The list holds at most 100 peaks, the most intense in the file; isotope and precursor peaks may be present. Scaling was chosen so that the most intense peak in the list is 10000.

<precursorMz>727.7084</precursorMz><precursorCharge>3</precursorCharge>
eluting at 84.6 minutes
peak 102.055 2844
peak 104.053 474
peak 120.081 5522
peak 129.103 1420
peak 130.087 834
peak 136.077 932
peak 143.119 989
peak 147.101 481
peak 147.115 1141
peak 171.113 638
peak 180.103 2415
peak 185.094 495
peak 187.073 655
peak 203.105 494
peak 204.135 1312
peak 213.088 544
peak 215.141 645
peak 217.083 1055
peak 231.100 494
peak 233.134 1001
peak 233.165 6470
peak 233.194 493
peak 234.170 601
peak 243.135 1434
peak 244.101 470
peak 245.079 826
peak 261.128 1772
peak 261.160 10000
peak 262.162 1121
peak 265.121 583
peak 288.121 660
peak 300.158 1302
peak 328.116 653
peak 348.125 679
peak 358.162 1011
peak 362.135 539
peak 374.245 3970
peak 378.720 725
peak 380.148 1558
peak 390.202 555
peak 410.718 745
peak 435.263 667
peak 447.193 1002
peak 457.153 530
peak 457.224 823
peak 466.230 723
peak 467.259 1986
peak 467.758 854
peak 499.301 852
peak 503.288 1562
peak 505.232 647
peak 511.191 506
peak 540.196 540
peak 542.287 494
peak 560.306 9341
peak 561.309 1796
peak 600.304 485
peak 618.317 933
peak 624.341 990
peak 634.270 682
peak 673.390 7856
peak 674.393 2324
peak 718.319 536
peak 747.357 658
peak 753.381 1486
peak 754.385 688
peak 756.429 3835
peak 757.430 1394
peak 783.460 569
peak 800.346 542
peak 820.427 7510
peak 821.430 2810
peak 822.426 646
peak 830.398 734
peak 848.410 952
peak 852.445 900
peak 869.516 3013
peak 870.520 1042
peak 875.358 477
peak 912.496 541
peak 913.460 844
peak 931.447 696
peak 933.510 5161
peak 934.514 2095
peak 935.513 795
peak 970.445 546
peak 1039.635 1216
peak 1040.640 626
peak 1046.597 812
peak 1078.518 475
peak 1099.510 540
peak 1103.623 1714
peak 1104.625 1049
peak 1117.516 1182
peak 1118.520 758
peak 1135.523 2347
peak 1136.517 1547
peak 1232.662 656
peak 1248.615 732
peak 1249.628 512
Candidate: LFLEDETTEGIIM[Oxidation]LGEIGGK
Confidence: 0.99
Mods: oxidation on M13
Formula: C96H157N21O34S
Theoretical neutral mass: 2180.0923 Da
Error: +5.1 ppm
Bond coverage: 15 of 19
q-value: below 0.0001
Protein: Succinate--CoA ligase [ADP-forming] subunit alpha, mitochondrial (LSC1, P53598)
Taxon: Saccharomyces cerevisiae
Order not fixed by the main ion series: L1-F2, G15-G18
Fragment ions:
ion	m/z
y_1	147.115
y_2	204.135
y_6	560.306
y_7	673.390
y_8	820.427
y_8++	410.718
y_9	933.510
y_9++	467.259
y_10	1046.597
y_11	1103.623
y_12	1232.662
b_2	261.160
b_3	374.245
b_4	503.288
b_5	618.317
b_6	747.357
b_7	848.410
b_10	1135.523
b_11	1248.615
y_1-H2O	129.103
y_1-NH3	130.087
y_8-CH4SO	756.429
y_8-CH4SO++	378.720
y_9-CH4SO	869.516
y_9-CH4SO++	435.263
b_5-H2O	600.304
b_7-H2O	830.398
b_8-H2O	931.447
b_10-H2O	1117.516
a_2	233.165
GI-CO internal	143.119
GI internal	171.113
TT-H2O internal	185.094
EG internal	187.073
TT internal	203.105
ET-H2O internal	213.088
LE-CO internal	215.141
ED-CO internal	217.083
ET internal	231.100
IM[Oxidation]-CO internal	233.134
LE internal	243.135
ED internal	245.079
IM[Oxidation] internal	261.128
TEG internal	288.121
EGI internal	300.158
LED internal	358.162
FLE internal	390.202
M[Oxidation]LGE internal	447.193
FLED internal	505.232
Imm-E	102.055
Imm-M	104.053
Imm-F	120.081
a_2 isotope	234.170
b_2 isotope	262.162
y_9++ isotope	467.758
y_6 isotope	561.309
y_7 isotope	674.393
y_8-CH4SO isotope	757.430
y_8 isotope	821.430
y_8 2nd isotope	822.426
y_9-CH4SO isotope	870.520
y_9 isotope	934.514
y_9 2nd isotope	935.513
y_11 isotope	1104.625
b_10-H2O isotope	1118.520
b_10 isotope	1136.517
b_11 isotope	1249.628

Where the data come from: This one is from Saccharomyces cerevisiae. Conditions of this sample: material: mitochondria; genotype: fmp40 deletion; method: Orbitrap Exploris 480, DDA positive mode. The sample was digested using trypsin. Frag. method: HCD.